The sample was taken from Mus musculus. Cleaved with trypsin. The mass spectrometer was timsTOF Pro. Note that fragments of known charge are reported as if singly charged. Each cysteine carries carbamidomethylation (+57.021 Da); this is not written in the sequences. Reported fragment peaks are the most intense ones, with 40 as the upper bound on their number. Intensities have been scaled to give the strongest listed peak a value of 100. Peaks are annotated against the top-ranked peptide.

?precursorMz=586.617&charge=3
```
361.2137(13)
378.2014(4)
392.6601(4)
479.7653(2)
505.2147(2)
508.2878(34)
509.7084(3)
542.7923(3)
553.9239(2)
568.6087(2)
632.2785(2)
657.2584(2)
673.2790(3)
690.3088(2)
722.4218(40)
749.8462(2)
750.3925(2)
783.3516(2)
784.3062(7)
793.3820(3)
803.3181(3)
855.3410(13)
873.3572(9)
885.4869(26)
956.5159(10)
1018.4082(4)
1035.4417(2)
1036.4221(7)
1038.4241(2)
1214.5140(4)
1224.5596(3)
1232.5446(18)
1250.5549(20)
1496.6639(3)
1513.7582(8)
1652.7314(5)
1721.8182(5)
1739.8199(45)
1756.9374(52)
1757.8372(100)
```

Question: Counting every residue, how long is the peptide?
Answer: 14 residues in total.

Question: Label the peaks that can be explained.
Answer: 361.21 is y3; 508.29 is y4; 722.42 is y5; 885.49 is y6; 956.52 is y7; 542.79 is y8++; 1513.76 is y12; 873.36 is b8; 1036.42 is b9; 1250.55 is b10; 1496.66 is b12; 784.31 is b7-H2O; 392.66 is b7-H2O++; 855.34 is b8-H2O; 1018.41 is b9-H2O; 509.71 is b9-H2O++; 1232.54 is b10-H2O; 690.31 is b11-H2O++; 783.35 is b13-H2O++; 1757.84 is precursor; 378.20 is internal YK(hib)

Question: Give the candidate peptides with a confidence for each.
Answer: EDEKDGQAYK(hib)FVSR
Confidence in the match: fairly high, 90%

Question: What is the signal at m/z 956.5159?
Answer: m/z 956.5159 = y7; the last 7 residues (AYKFVSR), charge 1+.